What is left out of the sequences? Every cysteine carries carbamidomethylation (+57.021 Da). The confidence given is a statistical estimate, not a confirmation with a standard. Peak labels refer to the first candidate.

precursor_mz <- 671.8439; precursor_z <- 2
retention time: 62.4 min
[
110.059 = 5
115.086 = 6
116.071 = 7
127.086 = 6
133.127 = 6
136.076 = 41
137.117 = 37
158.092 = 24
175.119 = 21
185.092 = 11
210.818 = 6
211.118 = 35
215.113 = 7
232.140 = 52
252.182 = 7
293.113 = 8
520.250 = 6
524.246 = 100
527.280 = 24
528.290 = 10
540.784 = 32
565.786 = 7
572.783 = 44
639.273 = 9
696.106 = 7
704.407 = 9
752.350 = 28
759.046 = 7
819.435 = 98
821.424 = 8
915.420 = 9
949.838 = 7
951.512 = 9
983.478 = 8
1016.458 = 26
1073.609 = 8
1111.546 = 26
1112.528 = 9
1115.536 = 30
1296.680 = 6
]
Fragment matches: 175.119 y1, 232.140 y2, 524.246 y4, 639.273 y5, 752.350 y6, 915.420 y7, 1016.458 y8, 1115.536 y9, 704.407 b6, 819.435 b7, 1111.546 b9, 158.092 y1-NH3, 215.113 y2-NH3, 211.118 b2-NH3, 293.113 int(YE), 136.076 Imm-Y
Suggested sequence: ARVTYIDYEGR, high, 99%
Calculated monoisotopic mass: 1341.6677 Da
Precursor error: +4.1 ppm
Matched intensity: 65%
Bonds covered: 8 of 10
Taxon: Homo sapiens
Measured neutral mass: 1341.673 Da
Order not shown by the fragments: A1-R2, Y8-E9

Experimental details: Sample species: Homo sapiens. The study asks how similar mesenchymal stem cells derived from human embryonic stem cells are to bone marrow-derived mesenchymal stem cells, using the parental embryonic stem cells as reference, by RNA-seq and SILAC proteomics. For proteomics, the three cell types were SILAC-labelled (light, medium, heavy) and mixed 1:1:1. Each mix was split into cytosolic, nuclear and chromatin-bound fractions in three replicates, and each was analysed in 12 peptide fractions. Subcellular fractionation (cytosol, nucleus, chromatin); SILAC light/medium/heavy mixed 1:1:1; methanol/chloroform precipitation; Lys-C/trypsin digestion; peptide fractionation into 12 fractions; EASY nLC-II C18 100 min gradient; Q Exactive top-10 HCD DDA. Conditions of this sample: material: cultured cells; method: SILAC triplex (light, medium, heavy), Q Exactive HCD DDA; mixed cell types: embryonic stem cells, embryonic stem cell-derived MSC, bone marrow-derived MSC; extract: nuclear protein fraction; fraction: 6. The proteins underwent trypsin digestion. The technique used to fragment the peptides was HCD.